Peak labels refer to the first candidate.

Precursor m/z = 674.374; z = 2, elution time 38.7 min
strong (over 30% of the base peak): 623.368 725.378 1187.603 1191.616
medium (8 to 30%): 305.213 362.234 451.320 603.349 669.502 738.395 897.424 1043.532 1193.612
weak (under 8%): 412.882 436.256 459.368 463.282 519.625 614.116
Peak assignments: 451.320 y1 | 623.368 y3 | 738.395 y4 | 362.234 b1 | 463.282 b2 | 725.378 b4 | 897.424 b6 | 305.213 cleaved tag
Candidates:
1. (tmtpro)-GTFDGDK(tmtpro) - 99%
Modifications: a TMTpro tag on the N-terminus and a TMTpro tag on K7 | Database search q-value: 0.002 | Source protein: Pumilio homolog 1 (PUM1, Q14671) | Protein positions: 259-265 | Species: Homo sapiens | Observed mass: 1346.733 Da

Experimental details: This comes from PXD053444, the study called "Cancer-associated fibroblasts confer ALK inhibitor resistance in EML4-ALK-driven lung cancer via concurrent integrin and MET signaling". Sample: Homo sapiens. The digesting enzyme was trypsin. Data were collected on Q Exactive.